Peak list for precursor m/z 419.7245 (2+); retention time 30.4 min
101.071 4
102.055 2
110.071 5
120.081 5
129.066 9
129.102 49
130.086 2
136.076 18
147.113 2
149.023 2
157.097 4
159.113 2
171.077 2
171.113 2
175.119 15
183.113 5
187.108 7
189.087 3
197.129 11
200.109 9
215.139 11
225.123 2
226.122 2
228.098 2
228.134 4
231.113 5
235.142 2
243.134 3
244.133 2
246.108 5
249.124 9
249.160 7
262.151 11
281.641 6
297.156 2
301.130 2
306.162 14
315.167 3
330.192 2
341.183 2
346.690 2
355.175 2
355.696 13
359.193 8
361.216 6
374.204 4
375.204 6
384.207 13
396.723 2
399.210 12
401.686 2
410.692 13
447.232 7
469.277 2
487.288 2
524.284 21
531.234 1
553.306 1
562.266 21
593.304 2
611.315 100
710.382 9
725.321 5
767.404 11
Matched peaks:
  101.071 a(2)
  129.066 b(2)
  129.102 int(GV-CO)
  136.076 immonium Y
  157.097 int(GV)
  159.113 int(VS-CO)
  175.119 y(1)
  187.108 int(VS)
  228.134 b(3)
  297.156 b(4)-H2O
  306.162 y(4)(2+)
  315.167 b(4)
  346.690 y(5)-H2O(2+)
  355.696 y(5)(2+)
  361.216 y(2)
  375.204 y(6)-H2O(2+)
  384.207 y(6)(2+)
  524.284 y(3)
  593.304 y(4)-H2O
  611.315 y(4)
  710.382 y(5)
  767.404 y(6)
Peptide candidates: {"AGVSYK[Carboxymethyl]R": 0.75}
Neutral mass: 837.434 Da

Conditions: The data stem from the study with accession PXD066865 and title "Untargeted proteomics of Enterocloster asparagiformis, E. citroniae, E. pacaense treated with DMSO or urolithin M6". Sample details: material: cell lysate; treatment: vehicle (DMSO); time: 4 h. Proteins were proteolysed with trypsin. The instrument in this experiment was Orbitrap Fusion.